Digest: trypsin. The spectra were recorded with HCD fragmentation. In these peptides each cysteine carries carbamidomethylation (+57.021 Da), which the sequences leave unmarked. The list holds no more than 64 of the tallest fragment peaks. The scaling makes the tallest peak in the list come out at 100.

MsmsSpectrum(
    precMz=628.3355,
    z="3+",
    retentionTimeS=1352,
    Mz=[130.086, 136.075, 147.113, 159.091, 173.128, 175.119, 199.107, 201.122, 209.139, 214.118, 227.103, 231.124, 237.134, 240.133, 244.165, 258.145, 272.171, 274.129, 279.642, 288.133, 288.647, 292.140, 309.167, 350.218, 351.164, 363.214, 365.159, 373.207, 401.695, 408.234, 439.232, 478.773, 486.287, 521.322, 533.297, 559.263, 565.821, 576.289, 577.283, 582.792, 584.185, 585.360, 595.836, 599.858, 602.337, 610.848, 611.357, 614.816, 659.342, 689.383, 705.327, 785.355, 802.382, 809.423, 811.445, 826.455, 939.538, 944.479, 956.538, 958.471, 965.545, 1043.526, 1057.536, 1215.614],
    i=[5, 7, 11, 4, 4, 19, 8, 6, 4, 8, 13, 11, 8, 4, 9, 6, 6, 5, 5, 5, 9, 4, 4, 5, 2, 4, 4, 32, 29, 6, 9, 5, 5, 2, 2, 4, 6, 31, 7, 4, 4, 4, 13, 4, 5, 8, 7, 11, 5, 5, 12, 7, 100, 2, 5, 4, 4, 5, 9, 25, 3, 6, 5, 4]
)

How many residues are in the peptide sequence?
Number of residues: 16.

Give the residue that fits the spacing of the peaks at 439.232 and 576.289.
The gap equals 137.057 and corresponds to histidine (H), which has a residue mass of 137.059.

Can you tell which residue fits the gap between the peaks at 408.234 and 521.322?
gap=113.088; residue=leucine or isoleucine (L/I); residue mass=113.084

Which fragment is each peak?
| m/z | ion |
|---|---|
| 136.075 | imm. Y |
| 173.128 | TV-CO internal |
| 175.119 | y1 |
| 199.107 | PE-CO internal |
| 201.122 | TV internal |
| 209.139 | HV-CO internal |
| 227.103 | PE internal |
| 237.134 | HV internal |
| 240.133 | GTV-H2O internal |
| 258.145 | GTV internal |
| 279.642 | y4-H2O 2+ |
| 288.647 | y4 2+ |
| 292.140 | b2-NH3 |
| 309.167 | b2 |
| 350.218 | HVL internal |
| 363.214 | b6 2+ |
| 401.695 | y6 2+ |
| 408.234 | b3 |
| 439.232 | y3 |
| 521.322 | b4 |
| 559.263 | y4-NH3 |
| 576.289 | y4 |
| 705.327 | y5 |
| 785.355 | y6-NH3 |
| 802.382 | y6 |
| 809.423 | b7-NH3 |
| 826.455 | b7 |
| 958.471 | y8 |
| 1057.536 | y9 |
| 1215.614 | y11 |

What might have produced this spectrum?
(carb)-KHVLFGTVGVPEHTYR
Est. probability: 99%

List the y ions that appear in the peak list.
y1, y3, y4, y5, y6, y8, y9 and y11.

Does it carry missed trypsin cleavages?
The sequence shows 1: after K1.

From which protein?
Thy-1 membrane glycoprotein (THY1, P04216), residues 60 to 75.